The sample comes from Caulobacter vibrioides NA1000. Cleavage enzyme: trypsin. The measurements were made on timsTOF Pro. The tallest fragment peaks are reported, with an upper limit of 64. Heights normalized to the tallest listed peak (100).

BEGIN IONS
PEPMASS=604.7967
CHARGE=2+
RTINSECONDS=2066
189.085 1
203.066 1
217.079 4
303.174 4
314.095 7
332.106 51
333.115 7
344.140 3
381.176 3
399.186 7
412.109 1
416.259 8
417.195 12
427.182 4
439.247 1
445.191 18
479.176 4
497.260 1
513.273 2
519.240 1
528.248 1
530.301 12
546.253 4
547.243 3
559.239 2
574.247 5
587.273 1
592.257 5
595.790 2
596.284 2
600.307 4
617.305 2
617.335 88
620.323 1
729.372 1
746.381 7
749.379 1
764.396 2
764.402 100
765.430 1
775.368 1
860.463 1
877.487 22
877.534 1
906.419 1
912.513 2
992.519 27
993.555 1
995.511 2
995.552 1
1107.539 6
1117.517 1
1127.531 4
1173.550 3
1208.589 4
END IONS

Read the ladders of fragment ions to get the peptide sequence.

The neutral mass is 1207.579 Da for the 2+ precursor at m/z 604.7967.

y series, read from the C-terminus, beginning at water plus a proton (19.018):
y2 303.174: +284.156 = a gap consistent with Q + R
y3 416.259: +113.085 = L/I
y4 530.301: +114.042 = N
y5 617.335: +87.034 = S
y6 764.402: +147.067 = F
y7 877.487: +113.085 = L/I
y8 992.519: +115.032 = D
y9 1107.539: +115.020 = D
MH+ exceeds the last y ion by 101.05, corresponding to T

Reading the b ions from the N-terminus, with a proton (1.007) as the start:
b2 217.079: +216.072 = a gap consistent with D + T, or E + S
b3 332.106: +115.027 = D
b4 445.191: +113.085 = L/I
b5 592.257: +147.066 = F
b ion 906.419: +314.162 = a gap consistent with K + W
Subtracting water and the last b ion from MH+: 284.16 = a gap consistent with Q + R

Putting the steps together: TDDLFSNL(284.156 Da). This is not a full sequence. Mass does not tell L from I, so L stands for either.

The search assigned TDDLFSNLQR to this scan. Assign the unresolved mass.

The gap of 284.156 is QR, calculated 284.160.
The whole peptide comes to 1207.583 Da, against 1207.579 measured.

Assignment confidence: 99%
Labelled peaks: y(2) 303.174 | y(3) 416.259 | y(4) 530.301 | y(5) 617.335 | y(6) 764.402 | y(7) 877.487 | y(7)^2 439.247 | y(8) 992.519 | y(9) 1107.539 | b(2) 217.079 | b(3) 332.106 | b(4) 445.191 | b(5) 592.257 | b(8) 906.419 | y(4)-NH3 513.273 | y(5)-NH3 600.307 | y(6)-H2O 746.381 | y(7)-NH3 860.463 | b(3)-H2O 314.095 | b(4)-H2O 427.182 | b(5)-H2O 574.247 | a(2) 189.085 | a(4) 417.195 | precursor-H2O^2 595.790 | precursor-NH3^2 596.284 | precursor 1208.589